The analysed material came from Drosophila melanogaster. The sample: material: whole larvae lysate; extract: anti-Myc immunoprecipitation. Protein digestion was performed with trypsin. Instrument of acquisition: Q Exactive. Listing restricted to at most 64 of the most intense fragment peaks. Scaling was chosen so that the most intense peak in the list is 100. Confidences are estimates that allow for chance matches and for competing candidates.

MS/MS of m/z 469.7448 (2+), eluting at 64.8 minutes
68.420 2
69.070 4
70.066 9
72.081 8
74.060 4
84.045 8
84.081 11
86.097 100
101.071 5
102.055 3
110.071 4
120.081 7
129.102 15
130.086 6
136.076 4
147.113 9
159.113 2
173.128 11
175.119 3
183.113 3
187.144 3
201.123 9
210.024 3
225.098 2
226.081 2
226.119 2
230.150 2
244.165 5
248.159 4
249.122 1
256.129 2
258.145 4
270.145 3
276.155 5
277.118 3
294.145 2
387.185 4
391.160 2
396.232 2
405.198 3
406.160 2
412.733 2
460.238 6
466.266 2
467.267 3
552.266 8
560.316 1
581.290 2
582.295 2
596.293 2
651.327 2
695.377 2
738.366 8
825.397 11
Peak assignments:
ion	m/z
immonium L/I	86.097
y1-H2O	129.102
y7	825.397
immonium K-NH3	84.081
a2	173.128
y1	147.113
b2	201.123
immonium E-H2O	84.045
y4	552.266
immonium V	72.081
y6	738.366
immonium F	120.081
y1-NH3	130.086
y2	276.155
y2-H2O	258.145
y3-H2O	387.185
y3	405.198
immonium E	102.055
b3-H2O	270.145
b2-H2O	183.113
internal FE	277.118
internal FEE	406.160
internal FE-CO	249.122
Best hit: ISSVFEEK
Probability correct: 0.99
PTMs: none; Calculated monoisotopic mass: 937.4757 Da; Cleavages seen: 6 of 7; From protein: Protein smoothened (smo, P91682); Organism: Drosophila melanogaster; Precursor neutral mass: 937.475 Da; Order not fixed by the main ion series: S3-V4